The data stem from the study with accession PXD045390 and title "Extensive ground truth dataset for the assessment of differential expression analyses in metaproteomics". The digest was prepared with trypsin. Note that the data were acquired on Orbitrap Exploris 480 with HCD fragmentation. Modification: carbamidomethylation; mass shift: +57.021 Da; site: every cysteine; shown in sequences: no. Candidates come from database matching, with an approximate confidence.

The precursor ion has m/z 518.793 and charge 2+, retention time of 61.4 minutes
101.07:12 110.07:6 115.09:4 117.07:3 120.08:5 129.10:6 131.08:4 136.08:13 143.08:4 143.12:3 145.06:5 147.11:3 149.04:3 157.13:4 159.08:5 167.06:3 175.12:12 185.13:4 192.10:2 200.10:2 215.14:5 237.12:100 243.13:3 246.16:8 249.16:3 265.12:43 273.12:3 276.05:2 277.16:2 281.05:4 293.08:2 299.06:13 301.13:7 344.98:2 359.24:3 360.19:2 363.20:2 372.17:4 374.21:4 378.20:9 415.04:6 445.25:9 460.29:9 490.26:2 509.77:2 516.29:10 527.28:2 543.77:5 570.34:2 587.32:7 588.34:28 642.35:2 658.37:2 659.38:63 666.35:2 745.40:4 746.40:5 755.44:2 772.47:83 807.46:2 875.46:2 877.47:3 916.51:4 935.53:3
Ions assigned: immonium Q (101.07); immonium Y (136.08); int LA-CO (157.13); y1 (175.12); int LA (185.13); int AQ (200.10); int TL (215.14); a2 (237.12); y2 (246.16); int YL-CO (249.16); b2 (265.12); int YL (277.16); y3 (359.24); b3-H2O (360.19); b3 (378.20); y4 (460.29); y5-H2O (570.34); y5 (588.34); y6-NH3 (642.35); y6 (659.38); y7-NH3 (755.44); y7 (772.47); y8 (935.53)
Best match: TYLAQTLAR
Assignment confidence: 0.99
Formula: C46H77N13O14 | Calculated mass: 1035.5713 Da | Cleavages seen: 8 of 8
Another precursor seems to contribute: SGQLLHGISAAAAQAR (3+), giving b2 (145.06); b3 (273.12); y3 (374.21); y4 (445.25); y5 (516.29); y6 (587.32); y7 (658.37); y8 (745.40)